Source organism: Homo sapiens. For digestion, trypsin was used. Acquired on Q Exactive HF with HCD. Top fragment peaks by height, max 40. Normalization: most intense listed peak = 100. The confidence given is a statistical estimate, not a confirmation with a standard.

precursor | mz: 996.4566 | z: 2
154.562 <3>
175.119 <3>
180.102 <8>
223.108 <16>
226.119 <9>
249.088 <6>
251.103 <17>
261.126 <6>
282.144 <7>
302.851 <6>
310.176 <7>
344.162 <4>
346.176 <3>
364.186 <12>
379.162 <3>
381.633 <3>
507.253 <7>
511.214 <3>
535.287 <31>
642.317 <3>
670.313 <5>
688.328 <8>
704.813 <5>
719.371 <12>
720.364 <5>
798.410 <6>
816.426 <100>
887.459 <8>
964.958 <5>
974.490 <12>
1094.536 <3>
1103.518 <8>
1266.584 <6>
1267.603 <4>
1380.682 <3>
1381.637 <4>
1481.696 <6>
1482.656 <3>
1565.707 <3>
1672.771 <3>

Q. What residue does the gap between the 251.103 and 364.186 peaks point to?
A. The residue matching the gap of 113.083 is leucine or isoleucine (L/I), residue mass 113.084.

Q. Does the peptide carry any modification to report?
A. Yes, the peptide carries oxidation on M4.

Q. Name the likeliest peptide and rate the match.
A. SYLM[Oxidation]TNYESAPPSPQYK, 99%

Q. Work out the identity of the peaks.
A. 223.11 [a2+], 226.12 [int. PQ], 249.09 [int. M[Oxidation]T], 251.10 [b2+], 261.13 [int. LM[Oxidation]], 282.14 [int. PPS], 310.18 [y2+], 346.18 [b3-H2O+], 364.19 [b3+], 379.16 [int. TNY], 507.25 [int. PPSPQ], 511.21 [b4+], 535.29 [y4+], 670.31 [int. PPSPQY], 719.37 [y6+], 798.41 [y7-H2O+], 816.43 [y7+], 887.46 [y8+], 974.49 [y9+], 1266.58 [y11+], 1481.70 [y13+]

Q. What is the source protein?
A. Gamma-glutamylcyclotransferase (GGCT, O75223), residues 124 to 140.